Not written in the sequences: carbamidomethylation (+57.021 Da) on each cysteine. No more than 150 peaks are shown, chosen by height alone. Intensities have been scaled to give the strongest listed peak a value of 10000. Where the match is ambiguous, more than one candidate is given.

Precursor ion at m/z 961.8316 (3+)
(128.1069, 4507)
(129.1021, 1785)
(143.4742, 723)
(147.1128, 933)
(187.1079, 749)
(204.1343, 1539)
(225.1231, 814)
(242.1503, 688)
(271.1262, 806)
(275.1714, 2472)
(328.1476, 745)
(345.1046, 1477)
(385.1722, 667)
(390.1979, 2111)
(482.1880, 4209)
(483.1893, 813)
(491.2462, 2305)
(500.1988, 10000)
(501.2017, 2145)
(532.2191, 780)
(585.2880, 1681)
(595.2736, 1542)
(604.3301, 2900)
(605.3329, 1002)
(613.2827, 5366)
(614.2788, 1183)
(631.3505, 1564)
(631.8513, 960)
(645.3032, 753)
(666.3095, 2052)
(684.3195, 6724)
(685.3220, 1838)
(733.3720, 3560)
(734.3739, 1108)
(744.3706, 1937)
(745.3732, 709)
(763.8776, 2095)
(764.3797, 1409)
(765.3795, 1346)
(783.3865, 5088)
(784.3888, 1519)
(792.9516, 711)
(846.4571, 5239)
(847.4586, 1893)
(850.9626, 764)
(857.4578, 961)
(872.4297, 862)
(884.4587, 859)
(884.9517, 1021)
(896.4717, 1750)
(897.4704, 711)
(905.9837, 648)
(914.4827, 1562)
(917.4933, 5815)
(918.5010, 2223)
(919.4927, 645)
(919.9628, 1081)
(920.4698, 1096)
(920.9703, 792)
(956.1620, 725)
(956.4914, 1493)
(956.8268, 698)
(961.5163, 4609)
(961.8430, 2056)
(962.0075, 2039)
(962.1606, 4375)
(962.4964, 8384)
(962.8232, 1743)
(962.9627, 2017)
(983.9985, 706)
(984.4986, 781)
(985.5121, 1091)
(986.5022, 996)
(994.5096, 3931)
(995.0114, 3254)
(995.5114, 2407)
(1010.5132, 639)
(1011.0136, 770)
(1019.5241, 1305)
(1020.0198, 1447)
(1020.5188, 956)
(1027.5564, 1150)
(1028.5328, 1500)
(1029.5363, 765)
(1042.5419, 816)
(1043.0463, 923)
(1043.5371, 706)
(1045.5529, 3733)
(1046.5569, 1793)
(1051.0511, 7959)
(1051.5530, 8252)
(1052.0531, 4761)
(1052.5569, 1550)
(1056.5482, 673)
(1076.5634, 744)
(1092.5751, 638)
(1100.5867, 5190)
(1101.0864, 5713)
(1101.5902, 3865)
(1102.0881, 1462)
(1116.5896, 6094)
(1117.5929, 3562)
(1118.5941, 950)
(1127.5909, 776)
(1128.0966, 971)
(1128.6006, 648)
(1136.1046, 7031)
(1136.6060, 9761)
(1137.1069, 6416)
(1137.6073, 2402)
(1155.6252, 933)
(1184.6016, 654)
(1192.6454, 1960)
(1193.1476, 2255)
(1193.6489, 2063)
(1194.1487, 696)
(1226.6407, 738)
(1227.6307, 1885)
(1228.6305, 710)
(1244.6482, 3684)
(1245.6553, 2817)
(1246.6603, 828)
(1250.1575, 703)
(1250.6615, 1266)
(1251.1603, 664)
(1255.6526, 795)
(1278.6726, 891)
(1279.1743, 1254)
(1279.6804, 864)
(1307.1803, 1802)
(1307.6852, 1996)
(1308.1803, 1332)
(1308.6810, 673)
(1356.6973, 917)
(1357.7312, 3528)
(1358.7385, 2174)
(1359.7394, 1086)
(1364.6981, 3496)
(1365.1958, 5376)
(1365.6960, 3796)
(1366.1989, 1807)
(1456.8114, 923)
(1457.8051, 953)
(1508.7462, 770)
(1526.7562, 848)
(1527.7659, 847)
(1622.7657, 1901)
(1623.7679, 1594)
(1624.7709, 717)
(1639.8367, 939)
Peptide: unknown

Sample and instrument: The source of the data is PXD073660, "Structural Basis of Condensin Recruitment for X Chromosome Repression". Taxonomy: Caenorhabditis elegans. The sample: treatment: BS3 cross-linking; dose: 0.5 mM BS3; extract: in-gel trypsin digest of cross-linked bands. The protease here was trypsin. The peptides were measured on Orbitrap Ascend.